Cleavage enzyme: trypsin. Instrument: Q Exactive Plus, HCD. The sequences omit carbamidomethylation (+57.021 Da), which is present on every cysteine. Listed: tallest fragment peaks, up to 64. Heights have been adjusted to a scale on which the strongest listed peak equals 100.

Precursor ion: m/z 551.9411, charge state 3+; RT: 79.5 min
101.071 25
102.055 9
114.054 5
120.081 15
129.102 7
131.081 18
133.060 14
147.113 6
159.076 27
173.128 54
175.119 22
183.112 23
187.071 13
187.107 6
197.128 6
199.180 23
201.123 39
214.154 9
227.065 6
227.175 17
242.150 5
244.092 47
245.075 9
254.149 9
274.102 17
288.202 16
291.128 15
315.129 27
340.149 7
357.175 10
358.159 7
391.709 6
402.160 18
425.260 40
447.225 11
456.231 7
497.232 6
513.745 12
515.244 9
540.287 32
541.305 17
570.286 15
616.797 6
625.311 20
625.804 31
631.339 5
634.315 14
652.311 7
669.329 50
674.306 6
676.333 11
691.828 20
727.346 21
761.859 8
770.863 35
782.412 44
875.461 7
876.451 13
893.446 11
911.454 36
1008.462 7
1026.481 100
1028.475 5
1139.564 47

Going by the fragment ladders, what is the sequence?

The 3+ precursor at m/z 551.9411 corresponds to a neutral mass of 1652.801 Da.

y ions, from the C-terminus, starting at water plus a proton (19.018):
y1 175.119: +156.101 = R
y2 288.202: +113.083 = L/I
y3 425.260: +137.058 = H
y4 540.287: +115.027 = D
y5 669.329: +129.042 = E
y6 782.412: +113.083 = L/I
y7 911.454: +129.042 = E
y8 1026.481: +115.027 = D
y9 1139.564: +113.083 = L/I
Delta (MH+ - last y): 514.24 = a gap of unknown composition

b ladder, read from the N-terminal end, beginning with a proton (1.007):
b2 201.123: +200.116 = a gap, perhaps L/I + S, or T + V
b ion 515.244: +314.121 = a gap, perhaps Q + W

Combined: [gap 200.116][gap 314.121]LDELEDHLR. These steps give only the mass of each gap. L stands for leucine or isoleucine, which have the same mass.

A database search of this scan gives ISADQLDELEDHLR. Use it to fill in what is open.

Gap 200.116 -> IS (200.116)
Gap 314.121 -> ADQ (314.123)
The peptide's calculated mass is 1652.801 Da.

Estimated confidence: 99%
Fragment ions: 175.12 y1 +R, 288.20 y2 +L, 425.26 y3 +H, 540.29 y4 +D, 669.33 y5 +E, 782.41 y6 +L, 391.71 y6²⁺, 911.45 y7 +E, 456.23 y7²⁺, 1026.48 y8 +D, 513.75 y8²⁺, 1139.56 y9 +L, 570.29 y9²⁺, 634.32 y10²⁺ +Q, 691.83 y11²⁺ +D, 727.35 y12²⁺ +A, 770.86 y13²⁺ +S, 201.12 b2 +IS, 515.24 b5 +ADQ, 893.45 y7-H2O, 447.23 y7-H2O²⁺, 1008.46 y8-H2O, 625.31 y10-H2O²⁺, 625.80 y10-NH3²⁺, 761.86 y13-H2O²⁺, 183.11 b2-H2O, 254.15 b3-H2O, 497.23 b5-H2O, 173.13 a2, 131.08 int. SA-CO, 159.08 int. SA, 187.07 int. AD, 214.15 int. QL-CO, 227.07 int. DE-H2O, 242.15 int. QL, 244.09 int. DQ, 245.08 int. DE, 274.10 int. SAD, 315.13 int. ADQ, 340.15 int. LDE-H2O, 357.18 int. DQL, 358.16 int. LDE, 402.16 int. SADQ, 101.07 immonium Q, 102.06 immonium E